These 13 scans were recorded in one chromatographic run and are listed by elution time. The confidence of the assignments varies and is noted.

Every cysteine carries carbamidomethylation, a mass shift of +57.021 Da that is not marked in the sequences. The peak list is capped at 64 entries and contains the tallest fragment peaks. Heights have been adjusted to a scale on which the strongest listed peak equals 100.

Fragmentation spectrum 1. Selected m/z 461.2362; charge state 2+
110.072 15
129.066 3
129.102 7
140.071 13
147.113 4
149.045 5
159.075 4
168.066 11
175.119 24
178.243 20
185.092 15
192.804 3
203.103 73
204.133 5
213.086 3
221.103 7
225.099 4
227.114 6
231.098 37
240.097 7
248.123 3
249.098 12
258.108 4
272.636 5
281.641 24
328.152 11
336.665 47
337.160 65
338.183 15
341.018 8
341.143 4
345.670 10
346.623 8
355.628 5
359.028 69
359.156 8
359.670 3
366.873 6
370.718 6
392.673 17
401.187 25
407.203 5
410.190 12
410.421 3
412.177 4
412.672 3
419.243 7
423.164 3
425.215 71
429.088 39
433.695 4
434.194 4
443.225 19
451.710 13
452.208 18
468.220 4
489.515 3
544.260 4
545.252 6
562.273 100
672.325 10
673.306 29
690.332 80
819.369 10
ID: unknown
Seems to contain ions of: TEQHSYR, charge 2, m/z 460.71; its peaks: y1 175.12, b2 231.10, y2 338.18, b3 359.16, y3 425.22, y4 562.27, y5 690.33, y6 819.37

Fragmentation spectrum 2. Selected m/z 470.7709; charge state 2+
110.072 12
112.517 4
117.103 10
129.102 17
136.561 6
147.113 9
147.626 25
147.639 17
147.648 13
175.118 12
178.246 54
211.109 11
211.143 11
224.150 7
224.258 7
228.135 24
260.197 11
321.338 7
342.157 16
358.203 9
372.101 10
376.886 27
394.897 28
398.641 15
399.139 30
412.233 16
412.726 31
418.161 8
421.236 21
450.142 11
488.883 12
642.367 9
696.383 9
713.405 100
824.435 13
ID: VQAQRPNK
Confidence: fairly high
Alternative assignments: none close
Mass error: +2.4 ppm | Stretches of unproven order: Q4-N7
Ions assigned: {"y1": 147.11, "y5": 642.37, "y6": 713.41, "y7²⁺": 421.24, "b2": 228.14, "y1-H2O": 129.10, "y6-NH3": 696.38, "y7-NH3": 824.44, "y7-NH3²⁺": 412.73, "b2-NH3": 211.11}

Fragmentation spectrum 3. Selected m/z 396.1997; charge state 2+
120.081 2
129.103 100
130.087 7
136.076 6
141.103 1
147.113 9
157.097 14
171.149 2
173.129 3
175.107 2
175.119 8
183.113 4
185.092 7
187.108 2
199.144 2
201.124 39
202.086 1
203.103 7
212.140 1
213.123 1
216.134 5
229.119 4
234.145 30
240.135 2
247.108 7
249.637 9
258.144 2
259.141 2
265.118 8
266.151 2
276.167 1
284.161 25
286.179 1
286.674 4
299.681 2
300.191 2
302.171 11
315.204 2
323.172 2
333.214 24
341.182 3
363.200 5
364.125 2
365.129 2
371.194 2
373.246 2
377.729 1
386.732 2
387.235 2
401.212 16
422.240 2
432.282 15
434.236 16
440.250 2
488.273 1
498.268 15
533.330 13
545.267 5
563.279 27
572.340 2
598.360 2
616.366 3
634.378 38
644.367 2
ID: DLEASTR
Confidence: fairly high
Alternative assignments: none close
Mass error: +3.5 ppm | Stretches of unproven order: D1-L2
Ions assigned: {"y1": 175.12, "y2": 276.17, "y3": 363.20, "y4": 434.24, "y5": 563.28, "b2": 229.12, "y2-NH3": 259.14, "y5-H2O": 545.27, "a2": 201.12}
Likely co-fragmented peptide: GVTTVVSK, charge 2, m/z 395.74; its peaks: y1 147.11, b2 157.10, y2 234.15, b3 258.14, y3 333.21, y4 432.28, y5 533.33, y6 634.38

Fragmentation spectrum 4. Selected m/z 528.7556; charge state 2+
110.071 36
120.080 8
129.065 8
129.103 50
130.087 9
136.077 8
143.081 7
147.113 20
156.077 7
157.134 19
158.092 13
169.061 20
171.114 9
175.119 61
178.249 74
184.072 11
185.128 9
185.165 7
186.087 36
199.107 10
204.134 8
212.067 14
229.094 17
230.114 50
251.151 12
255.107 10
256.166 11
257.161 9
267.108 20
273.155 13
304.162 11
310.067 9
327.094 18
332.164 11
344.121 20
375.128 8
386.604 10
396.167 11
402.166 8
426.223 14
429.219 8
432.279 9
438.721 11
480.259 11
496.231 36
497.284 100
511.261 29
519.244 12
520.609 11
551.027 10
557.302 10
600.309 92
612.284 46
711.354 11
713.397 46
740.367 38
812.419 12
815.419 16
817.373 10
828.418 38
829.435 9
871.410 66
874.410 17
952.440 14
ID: NNDIAPQER
Confidence: fairly high
Alternative assignments: none close
Mass error: -2.8 ppm | Stretches of unproven order: A5-Q7
Ions assigned: {"y1": 175.12, "y2": 304.16, "y5": 600.31, "y6": 713.40, "y7": 828.42, "b2": 229.09, "b3": 344.12, "y1-NH3": 158.09, "y4-H2O": 511.26, "b2-NH3": 212.07, "b3-NH3": 327.09}

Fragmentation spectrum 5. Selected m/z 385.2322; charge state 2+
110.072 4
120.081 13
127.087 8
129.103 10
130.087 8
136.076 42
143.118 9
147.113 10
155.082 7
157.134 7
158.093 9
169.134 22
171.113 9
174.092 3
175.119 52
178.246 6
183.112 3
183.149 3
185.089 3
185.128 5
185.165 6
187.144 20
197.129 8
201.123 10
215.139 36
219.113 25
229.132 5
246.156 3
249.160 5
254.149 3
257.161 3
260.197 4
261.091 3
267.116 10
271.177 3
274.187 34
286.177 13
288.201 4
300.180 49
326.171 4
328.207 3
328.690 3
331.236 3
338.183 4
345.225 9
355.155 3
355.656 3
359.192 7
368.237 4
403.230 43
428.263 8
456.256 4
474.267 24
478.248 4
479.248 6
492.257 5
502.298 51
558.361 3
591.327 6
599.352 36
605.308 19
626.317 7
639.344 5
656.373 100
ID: IGPVEVR
Confidence: fairly high
Alternative assignments: none close
Mass error: +0.6 ppm | Stretches of unproven order: none
Ions assigned: {"y1": 175.12, "y2": 274.19, "y3": 403.23, "y4": 502.30, "y5": 599.35, "y5²⁺": 300.18, "y6": 656.37, "y6²⁺": 328.69, "b2": 171.11, "y1-NH3": 158.09, "y2-NH3": 257.16, "y6-NH3": 639.34, "a2": 143.12, "int(GP-CO)": 127.09, "int(GP)": 155.08, "int(PV-CO)": 169.13, "int(PV)": 197.13, "int(GPV)": 254.15, "int(PVE)": 326.17}

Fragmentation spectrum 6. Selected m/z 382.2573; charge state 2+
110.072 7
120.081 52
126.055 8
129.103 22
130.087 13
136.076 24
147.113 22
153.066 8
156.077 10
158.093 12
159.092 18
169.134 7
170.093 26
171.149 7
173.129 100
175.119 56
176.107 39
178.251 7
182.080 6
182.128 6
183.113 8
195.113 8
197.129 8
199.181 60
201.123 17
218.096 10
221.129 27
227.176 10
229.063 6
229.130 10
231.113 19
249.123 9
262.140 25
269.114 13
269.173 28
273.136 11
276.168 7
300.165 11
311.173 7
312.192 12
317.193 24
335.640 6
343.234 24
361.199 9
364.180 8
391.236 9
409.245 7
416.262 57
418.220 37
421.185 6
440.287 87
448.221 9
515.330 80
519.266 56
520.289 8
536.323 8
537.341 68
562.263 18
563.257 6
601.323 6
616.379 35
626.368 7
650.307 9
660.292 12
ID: LLPPPVK
Confidence: low
Alternative assignments: none close
Ions assigned: {"y1": 147.11, "y3": 343.23, "y4": 440.29, "y5": 537.34, "y5²⁺": 269.17, "b2": 227.18, "y1-H2O": 129.10, "y1-NH3": 130.09, "a2": 199.18, "int(PPPV)": 391.24}
Likely co-fragmented peptide: FTVVAAR, charge 2, m/z 382.23; its peaks: y1 175.12, b2 249.12, y3 317.19, y4 416.26, y5 515.33, y6 616.38

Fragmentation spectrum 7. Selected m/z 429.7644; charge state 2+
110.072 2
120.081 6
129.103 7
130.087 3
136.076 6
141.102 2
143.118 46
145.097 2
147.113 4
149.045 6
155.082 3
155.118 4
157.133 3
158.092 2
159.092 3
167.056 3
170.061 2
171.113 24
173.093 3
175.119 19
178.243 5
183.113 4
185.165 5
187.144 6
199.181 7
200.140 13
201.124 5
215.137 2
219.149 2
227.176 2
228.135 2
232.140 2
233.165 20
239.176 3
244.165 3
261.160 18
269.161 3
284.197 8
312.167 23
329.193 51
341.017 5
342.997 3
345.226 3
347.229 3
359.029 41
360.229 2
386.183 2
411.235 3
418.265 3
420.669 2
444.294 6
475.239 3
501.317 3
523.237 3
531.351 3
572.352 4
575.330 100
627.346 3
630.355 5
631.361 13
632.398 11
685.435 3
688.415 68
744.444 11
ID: AVIFVPGR
Confidence: medium
Alternative assignments: none close
Ions assigned: {"y1": 175.12, "y2": 232.14, "y3": 329.19, "y5": 575.33, "y6": 688.42, "b2": 171.11, "b3": 284.20, "y1-NH3": 158.09, "y3-NH3": 312.17, "y4-NH3": 411.24, "a2": 143.12, "int(PG)": 155.08, "int(IF-CO)": 233.17, "int(IF)": 261.16, "int(VIF)": 360.23, "immonium F": 120.08}

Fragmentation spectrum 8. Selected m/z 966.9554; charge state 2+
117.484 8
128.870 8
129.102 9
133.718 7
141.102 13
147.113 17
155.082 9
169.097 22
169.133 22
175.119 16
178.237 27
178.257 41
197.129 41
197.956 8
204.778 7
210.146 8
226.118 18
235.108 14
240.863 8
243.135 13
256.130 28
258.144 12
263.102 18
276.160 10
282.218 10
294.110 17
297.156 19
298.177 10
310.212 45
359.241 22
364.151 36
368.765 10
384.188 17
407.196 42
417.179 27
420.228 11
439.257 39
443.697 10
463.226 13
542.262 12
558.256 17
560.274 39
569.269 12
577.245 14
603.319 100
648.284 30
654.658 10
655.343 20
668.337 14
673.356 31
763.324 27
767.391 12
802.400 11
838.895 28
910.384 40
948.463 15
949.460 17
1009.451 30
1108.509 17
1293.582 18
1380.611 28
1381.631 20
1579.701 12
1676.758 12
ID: none found

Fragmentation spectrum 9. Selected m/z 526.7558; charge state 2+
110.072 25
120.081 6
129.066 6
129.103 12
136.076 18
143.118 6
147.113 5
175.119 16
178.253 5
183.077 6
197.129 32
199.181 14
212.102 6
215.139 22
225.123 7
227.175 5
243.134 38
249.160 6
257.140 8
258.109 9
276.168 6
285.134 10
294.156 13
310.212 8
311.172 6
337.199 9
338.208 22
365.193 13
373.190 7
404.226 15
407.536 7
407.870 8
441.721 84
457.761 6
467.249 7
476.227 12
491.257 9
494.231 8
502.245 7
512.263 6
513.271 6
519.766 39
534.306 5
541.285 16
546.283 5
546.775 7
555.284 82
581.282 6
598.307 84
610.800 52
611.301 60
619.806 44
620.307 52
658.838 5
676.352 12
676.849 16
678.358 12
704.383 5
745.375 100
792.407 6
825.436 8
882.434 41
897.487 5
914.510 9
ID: unknown

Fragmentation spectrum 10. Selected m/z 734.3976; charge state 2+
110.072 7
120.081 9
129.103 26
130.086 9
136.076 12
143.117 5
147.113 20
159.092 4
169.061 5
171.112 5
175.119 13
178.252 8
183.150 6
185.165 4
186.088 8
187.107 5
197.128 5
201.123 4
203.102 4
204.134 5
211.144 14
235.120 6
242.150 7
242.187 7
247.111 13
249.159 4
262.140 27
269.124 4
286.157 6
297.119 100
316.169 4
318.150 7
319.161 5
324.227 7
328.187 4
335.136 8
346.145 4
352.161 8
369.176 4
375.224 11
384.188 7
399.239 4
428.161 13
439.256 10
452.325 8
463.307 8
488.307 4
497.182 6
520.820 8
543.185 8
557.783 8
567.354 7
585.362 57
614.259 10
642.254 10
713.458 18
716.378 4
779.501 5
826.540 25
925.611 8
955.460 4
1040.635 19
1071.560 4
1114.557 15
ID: unassigned

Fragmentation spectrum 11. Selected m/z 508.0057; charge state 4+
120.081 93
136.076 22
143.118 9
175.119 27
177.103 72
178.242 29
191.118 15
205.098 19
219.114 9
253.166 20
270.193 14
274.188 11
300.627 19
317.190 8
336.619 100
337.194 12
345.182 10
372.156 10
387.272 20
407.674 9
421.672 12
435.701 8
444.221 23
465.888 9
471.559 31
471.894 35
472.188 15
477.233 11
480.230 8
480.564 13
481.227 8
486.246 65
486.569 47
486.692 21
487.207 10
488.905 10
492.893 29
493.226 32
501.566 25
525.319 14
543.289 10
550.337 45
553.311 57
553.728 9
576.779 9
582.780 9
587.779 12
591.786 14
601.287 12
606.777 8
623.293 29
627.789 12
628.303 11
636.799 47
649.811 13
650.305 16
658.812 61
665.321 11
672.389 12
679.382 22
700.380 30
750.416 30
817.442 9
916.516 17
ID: unknown

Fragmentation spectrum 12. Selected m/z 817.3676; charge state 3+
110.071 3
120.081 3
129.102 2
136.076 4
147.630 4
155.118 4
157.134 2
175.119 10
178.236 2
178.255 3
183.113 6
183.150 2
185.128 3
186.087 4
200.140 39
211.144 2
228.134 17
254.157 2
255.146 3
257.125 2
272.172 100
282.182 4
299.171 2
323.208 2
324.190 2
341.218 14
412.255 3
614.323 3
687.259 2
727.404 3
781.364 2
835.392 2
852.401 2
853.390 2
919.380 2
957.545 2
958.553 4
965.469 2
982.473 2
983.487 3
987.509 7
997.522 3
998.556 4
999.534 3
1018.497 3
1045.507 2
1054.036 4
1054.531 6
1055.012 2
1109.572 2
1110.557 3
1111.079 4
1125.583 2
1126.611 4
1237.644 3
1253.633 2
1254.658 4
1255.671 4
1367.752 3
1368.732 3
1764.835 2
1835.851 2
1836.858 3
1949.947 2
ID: unassigned

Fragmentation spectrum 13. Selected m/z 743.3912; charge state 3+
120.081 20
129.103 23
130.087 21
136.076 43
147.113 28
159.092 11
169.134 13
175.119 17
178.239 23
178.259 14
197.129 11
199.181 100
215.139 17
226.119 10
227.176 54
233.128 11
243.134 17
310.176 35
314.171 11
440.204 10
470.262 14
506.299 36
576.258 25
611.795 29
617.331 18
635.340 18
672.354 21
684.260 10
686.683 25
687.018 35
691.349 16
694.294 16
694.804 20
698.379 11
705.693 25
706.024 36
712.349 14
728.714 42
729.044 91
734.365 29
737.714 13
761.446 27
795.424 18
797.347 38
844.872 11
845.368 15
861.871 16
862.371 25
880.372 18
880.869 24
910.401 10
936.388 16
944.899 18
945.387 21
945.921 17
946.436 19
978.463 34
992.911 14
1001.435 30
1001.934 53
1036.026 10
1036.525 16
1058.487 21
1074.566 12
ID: no confident match

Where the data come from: The sample was taken from Moorella thermoacetica ATCC 39073. Sample details: strain: ATCC 39073. Digestion: trypsin. Setup: Orbitrap Fusion Lumos, HCD.